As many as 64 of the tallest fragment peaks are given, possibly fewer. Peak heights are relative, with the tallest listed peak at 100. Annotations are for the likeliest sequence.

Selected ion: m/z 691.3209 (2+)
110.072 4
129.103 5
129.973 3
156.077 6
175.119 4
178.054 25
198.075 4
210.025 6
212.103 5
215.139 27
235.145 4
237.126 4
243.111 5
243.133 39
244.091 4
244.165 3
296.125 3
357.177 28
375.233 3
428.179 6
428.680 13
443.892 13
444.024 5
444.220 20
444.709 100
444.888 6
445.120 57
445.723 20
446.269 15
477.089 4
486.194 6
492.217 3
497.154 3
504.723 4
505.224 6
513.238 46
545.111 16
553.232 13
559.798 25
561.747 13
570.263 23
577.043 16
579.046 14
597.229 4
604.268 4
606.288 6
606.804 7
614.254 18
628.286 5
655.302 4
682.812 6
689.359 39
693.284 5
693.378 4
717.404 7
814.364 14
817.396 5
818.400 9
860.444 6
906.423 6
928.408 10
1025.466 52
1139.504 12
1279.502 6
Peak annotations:
  156.077 y1
  243.111 y2
  486.194 y4
  614.254 y5
  814.364 y7
  928.408 y8
  1025.466 y9
  513.238 y9(2+)
  1139.504 y10
  570.263 y10(2+)
  243.133 b2
  357.177 b3
  655.302 b6
  597.229 y5-NH3
  504.723 y9-NH3(2+)
  561.747 y10-NH3(2+)
  215.139 a2
  682.812 parent-NH3(2+)
  110.072 immonium H
Putative peptide: IENPNSLQDQSH [99%]
Modified residues: none | Calculated monoisotopic mass: 1380.6270 Da | Mass error: +0.2 ppm | Explained intensity: 37% | Backbone bonds with an ion: 9 of 11 | Specificity: one end was not made by the enzyme | Residues the ladder does not order: I1-E2, D9-Q10

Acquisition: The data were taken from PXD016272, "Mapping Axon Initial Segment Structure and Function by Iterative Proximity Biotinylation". In terms of species, the sample is from Rattus norvegicus. Sample conditions: strain: Sprague-Dawley; material: primary hippocampal neurons; extract: streptavidin pull-down of biotinylated proteins. The digestion used trypsin. The data were collected using HCD fragmentation.